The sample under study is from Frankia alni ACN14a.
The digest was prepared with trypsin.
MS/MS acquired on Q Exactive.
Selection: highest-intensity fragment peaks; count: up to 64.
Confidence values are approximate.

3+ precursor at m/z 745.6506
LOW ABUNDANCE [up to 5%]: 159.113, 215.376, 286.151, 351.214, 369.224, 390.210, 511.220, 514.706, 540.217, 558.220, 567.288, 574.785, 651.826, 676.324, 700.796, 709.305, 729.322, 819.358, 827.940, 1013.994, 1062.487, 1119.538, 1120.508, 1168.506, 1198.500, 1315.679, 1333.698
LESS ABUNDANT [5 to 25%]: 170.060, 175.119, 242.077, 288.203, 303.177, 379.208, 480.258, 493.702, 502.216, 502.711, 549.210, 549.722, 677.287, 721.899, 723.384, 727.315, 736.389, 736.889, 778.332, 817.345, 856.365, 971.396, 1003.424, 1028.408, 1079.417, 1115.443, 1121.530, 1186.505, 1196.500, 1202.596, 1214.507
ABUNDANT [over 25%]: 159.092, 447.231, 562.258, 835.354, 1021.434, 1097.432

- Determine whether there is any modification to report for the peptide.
  Yes, the peptide carries carbamidomethylation on C7 and deamidation on N9.

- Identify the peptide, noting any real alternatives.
  AGLHTSC(+57.02)EN(+0.98)GSVWGTDDGSGAR
Estimated confidence: firm, 99%

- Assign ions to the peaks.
  y1 (175.119), y3 (303.177), y4 (390.210), y5 (447.231), y6 (562.258), y7 (677.287), y8 (778.332), y9 (835.354), y10 (1021.434), y10²⁺ (511.220), y11 (1120.508), b4 (379.208), b5 (480.258), b6 (567.288), b7 (727.315), b8 (856.365), b9 (971.396), b10 (1028.408), b10²⁺ (514.706), b11 (1115.443), b11²⁺ (558.220), b12 (1214.507), b13²⁺ (700.796), y3-NH3 (286.151), y9-H2O (817.345), y10-H2O (1003.424), y10-H2O²⁺ (502.216), y10-NH3²⁺ (502.711), b7-H2O (709.305), b11-H2O (1097.432), b12-H2O (1196.500), a4 (351.214), imm W (159.092)

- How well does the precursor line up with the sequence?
  Since the calculated m/z is 745.6504, the error works out to +0.2 ppm.

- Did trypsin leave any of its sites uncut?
  None were missed.

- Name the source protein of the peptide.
  Zn-containing alcohol dehydrogenase (FRAAL4829, Q0RGB8), residues 97 to 118.

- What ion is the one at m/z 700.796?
  For m/z 700.796, the assignment is b13²⁺: the first 13 residues (AGLHTSCENGSVW), charge 2+.